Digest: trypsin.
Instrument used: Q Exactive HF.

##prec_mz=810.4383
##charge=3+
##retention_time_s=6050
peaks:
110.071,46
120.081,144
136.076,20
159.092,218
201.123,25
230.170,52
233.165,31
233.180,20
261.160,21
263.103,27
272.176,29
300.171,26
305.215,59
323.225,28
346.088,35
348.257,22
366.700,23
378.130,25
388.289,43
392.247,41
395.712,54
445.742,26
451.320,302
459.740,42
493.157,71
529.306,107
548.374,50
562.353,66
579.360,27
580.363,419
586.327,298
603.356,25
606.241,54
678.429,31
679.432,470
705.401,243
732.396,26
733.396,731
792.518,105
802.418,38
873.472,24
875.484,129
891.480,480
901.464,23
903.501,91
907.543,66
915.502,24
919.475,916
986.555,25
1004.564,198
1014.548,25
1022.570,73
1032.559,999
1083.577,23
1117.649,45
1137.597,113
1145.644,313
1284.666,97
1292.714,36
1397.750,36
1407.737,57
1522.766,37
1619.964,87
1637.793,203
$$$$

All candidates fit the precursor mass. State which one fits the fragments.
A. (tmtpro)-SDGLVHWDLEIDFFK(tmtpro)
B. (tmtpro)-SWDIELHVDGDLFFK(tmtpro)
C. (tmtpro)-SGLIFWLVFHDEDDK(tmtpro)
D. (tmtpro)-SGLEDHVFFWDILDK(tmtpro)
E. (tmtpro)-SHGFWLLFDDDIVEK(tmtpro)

The answer is E. The counts of b and y ions that match are 2 for A, 3 for B, 3 for C, 8 for D and 20 for E.

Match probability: 99%
Peak assignments: 110.071 H immonium; 120.081 F immonium; 159.092 W immonium; 233.165 int. LF-CO; 261.160 int. LF; 263.103 int. FD; 272.176 int. WL-CO; 300.171 int. WL; 305.215 tag ion; 346.088 int. DDD; 378.130 int. FDD; 392.247 b1; 451.320 y1; 493.157 int. FDDD; 529.306 b2; 562.353 y2-H2O; 580.363 y2; 586.327 b3; 679.432 y3; 705.401 a4; 733.396 b4; 792.518 y4; 891.480 a5; 901.464 b5-H2O; 907.543 y5; 919.475 b5; 1004.564 y6-H2O; 1014.548 b6-H2O; 1022.570 y6; 1032.559 b6; 1117.649 a7; 1137.597 y7; 1145.644 b7; 1284.666 y8; 1292.714 b8; 1397.750 y9; 1407.737 b9; 1522.766 b10; 1637.793 b11